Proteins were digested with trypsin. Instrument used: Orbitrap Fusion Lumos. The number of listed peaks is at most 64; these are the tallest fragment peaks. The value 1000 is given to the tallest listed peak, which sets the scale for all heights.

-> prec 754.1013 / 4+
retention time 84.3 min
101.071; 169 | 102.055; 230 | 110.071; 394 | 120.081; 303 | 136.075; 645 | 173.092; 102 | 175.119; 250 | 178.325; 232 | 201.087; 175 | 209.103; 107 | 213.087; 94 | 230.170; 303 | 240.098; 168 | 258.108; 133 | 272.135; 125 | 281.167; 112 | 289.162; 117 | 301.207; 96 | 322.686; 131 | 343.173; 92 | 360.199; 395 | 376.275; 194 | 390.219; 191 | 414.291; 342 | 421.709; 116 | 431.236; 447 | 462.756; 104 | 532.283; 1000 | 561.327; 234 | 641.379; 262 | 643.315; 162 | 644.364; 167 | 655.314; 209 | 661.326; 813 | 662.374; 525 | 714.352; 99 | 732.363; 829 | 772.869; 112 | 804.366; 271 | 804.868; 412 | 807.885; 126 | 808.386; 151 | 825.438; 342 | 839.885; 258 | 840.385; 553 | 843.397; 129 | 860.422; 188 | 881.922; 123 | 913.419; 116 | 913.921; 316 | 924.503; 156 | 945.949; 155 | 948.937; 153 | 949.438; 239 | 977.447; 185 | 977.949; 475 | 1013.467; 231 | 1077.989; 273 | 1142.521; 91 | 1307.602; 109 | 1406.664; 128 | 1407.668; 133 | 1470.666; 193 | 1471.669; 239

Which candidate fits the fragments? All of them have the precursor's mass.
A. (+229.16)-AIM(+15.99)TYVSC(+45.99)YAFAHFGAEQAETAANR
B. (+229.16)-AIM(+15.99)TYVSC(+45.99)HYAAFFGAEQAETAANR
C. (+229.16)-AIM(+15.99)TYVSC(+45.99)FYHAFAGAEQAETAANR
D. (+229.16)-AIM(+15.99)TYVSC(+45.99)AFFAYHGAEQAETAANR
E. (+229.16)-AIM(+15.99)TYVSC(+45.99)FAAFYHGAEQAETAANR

Option C, (+229.16)-AIM(+15.99)TYVSC(+45.99)FYHAFAGAEQAETAANR.

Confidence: 0.99
Peak labels: 101.07 [immonium Q] | 102.06 [immonium E] | 110.07 [immonium H] | 120.08 [immonium F] | 136.08 [immonium Y] | 173.09 [int TA] | 175.12 [y1] | 201.09 [int AE] | 209.10 [int HA] | 230.17 [cleaved tag] | 240.10 [int EQ-H2O] | 258.11 [int EQ] | 272.14 [y2-NH3] | 289.16 [y2] | 301.21 [b1] | 343.17 [y3-NH3] | 360.20 [y3] | 414.29 [b2] | 421.71 [y8-H2O²⁺] | 431.24 [y4] | 532.28 [y5] | 561.33 [b3] | 643.32 [y6-H2O] | 644.36 [b4-H2O] | 661.33 [y6] | 662.37 [b4] | 714.35 [y7-H2O] | 732.36 [y7] | 804.37 [b11²⁺] | 804.87 [b11²⁺ M+1] | 825.44 [b5] | 839.89 [b12²⁺] | 843.40 [y8-NH3] | 860.42 [y8] | 913.42 [b13²⁺] | 924.50 [b6] | 948.94 [b14²⁺] | 949.44 [b14²⁺ M+1] | 977.45 [b15²⁺] | 1142.52 [b8-H2O] | 1307.60 [b9] | 1406.66 [y14] | 1407.67 [y14 M+1] | 1470.67 [b10] | 1471.67 [b10 M+1]